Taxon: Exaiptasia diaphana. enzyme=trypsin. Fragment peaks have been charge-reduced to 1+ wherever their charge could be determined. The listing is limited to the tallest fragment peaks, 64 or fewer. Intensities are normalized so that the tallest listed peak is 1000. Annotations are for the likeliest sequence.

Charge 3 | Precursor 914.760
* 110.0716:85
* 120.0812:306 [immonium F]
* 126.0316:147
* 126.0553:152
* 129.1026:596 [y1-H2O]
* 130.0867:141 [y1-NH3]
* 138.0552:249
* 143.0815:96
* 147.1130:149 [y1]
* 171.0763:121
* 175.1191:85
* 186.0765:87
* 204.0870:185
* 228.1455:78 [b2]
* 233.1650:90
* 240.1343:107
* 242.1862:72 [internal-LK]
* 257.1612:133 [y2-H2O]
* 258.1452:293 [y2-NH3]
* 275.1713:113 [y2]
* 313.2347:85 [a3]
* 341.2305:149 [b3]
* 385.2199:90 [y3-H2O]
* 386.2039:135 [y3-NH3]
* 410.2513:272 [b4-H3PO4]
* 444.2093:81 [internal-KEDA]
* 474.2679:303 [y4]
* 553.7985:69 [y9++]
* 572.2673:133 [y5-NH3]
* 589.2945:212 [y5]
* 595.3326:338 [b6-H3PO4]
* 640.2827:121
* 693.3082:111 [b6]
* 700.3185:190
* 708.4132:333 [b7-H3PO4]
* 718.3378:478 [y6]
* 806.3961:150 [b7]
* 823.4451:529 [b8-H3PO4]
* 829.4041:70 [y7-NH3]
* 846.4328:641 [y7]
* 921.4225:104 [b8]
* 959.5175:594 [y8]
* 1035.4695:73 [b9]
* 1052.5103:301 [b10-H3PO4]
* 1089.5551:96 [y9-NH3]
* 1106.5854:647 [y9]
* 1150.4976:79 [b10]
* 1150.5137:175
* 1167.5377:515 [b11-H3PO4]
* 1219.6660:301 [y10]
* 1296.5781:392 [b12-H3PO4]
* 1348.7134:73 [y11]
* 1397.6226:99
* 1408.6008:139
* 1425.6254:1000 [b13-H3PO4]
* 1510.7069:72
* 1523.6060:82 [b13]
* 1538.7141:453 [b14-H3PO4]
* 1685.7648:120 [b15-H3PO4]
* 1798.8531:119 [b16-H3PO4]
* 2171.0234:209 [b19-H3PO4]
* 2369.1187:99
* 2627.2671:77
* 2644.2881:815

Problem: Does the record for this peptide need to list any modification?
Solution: Yes - phosphorylation on S4.

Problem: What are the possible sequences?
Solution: RAIS[Phospho]GQLDNDDEELFLKEDAQQK
Confidence in the match: secure, 99%

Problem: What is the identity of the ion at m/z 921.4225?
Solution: The ion b8 gives the peak at m/z 921.4225; it corresponds to the first 8 residues (RAISGQLD), charge 1+.